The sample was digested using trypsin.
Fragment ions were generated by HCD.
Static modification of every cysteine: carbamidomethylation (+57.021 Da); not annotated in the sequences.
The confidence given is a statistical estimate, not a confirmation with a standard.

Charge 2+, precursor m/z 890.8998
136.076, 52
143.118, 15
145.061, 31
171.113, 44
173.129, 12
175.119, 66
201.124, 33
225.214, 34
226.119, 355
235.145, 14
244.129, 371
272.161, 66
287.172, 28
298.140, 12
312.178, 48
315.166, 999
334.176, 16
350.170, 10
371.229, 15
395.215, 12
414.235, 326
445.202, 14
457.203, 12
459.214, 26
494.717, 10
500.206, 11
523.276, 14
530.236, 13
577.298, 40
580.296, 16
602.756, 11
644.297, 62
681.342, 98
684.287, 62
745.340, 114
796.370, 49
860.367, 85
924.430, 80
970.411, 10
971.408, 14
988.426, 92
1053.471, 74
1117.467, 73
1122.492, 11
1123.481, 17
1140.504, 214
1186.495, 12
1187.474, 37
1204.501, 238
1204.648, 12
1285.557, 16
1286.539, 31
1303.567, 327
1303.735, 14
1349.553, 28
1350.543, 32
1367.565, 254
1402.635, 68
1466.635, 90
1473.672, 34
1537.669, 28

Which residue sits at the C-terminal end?
Residue: arginine (R).

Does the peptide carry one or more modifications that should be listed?
Yes, namely carbamylation on the N-terminus and oxidation on M13.

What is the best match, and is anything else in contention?
(carb)-TVAVYSEQDTGQM(ox)HR
Match probability: 90%
Could also be: none in contention

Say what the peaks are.
Y immonium at 136.076 | int VA-CO at 143.118 | b1 at 145.061 | int VA at 171.113 | y1 at 175.119 | b2-H2O at 226.119 | b2 at 244.129 | a3 at 287.172 | y2 at 312.178 | b3 at 315.166 | int AVY at 334.176 | int VYS at 350.170 | y3-CH4SO at 395.215 | b4 at 414.235 | y3 at 459.214 | y8(2+) at 494.717 | y4-CH4SO at 523.276 | b5 at 577.298 | y5-CH4SO at 580.296 | y10(2+) at 602.756 | y5 at 644.297 | y6-CH4SO at 681.342 | y11(2+) at 684.287 | y6 at 745.340 | y7-CH4SO at 796.370 | y7 at 860.367 | y8-CH4SO at 924.430 | y8-H2O at 970.411 | y8-NH3 at 971.408 | y8 at 988.426 | y9-CH4SO at 1053.471 | y9 at 1117.467 | y10-CH4SO at 1140.504 | y10-H2O at 1186.495 | y10-NH3 at 1187.474 | y10 at 1204.501 | y11-CH4SO at 1303.567 | y11-H2O at 1349.553 | y11-NH3 at 1350.543 | y11 at 1367.565 | y12-CH4SO at 1402.635 | y12 at 1466.635 | y13-CH4SO at 1473.672 | y13 at 1537.669